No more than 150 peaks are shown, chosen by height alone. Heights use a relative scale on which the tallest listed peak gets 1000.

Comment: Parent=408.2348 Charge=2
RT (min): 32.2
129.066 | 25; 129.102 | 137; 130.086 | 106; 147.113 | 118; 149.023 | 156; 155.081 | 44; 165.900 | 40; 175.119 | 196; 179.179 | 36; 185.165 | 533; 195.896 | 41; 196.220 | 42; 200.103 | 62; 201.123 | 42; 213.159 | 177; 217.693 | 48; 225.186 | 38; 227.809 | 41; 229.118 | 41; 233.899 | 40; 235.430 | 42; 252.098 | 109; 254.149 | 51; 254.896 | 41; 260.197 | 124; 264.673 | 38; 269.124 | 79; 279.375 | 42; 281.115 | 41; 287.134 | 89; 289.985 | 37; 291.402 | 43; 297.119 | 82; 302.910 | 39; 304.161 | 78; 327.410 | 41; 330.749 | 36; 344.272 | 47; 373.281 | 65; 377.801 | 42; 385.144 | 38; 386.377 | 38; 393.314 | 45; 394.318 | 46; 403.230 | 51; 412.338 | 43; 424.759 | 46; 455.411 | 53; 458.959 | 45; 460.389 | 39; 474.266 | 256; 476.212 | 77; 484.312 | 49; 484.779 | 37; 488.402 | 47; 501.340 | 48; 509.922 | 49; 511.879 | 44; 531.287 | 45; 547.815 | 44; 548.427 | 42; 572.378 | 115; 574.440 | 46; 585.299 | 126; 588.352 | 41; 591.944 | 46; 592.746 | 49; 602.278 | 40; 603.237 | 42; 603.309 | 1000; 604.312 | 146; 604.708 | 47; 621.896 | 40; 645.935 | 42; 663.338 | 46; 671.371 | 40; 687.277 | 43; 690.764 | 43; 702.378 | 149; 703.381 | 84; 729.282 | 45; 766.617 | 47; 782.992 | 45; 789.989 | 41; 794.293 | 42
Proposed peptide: LVEAVER (0.99)
Modifications: none; Formula: C35H62N10O12; Theoretical neutral mass: 814.4549 Da; Bond coverage: 6 of 6
Annotation:
175.119 → y(1)+
304.161 → y(2)+
403.230 → y(3)+
474.266 → y(4)+
603.309 → y(5)+
702.378 → y(6)+
213.159 → b(2)+
287.134 → y(2)-NH3+
585.299 → y(5)-H2O+
185.165 → a(2)+
201.123 → int VE-CO
229.118 → int VE
604.312 → y(5)+ iso1
703.381 → y(6)+ iso1

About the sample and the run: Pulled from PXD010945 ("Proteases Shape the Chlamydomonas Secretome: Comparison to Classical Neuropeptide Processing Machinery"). Sample source (organism): Chlamydomonas reinhardtii. Proteins were proteolysed with trypsin. The mass spectrometer used for acquisition was Orbitrap Fusion.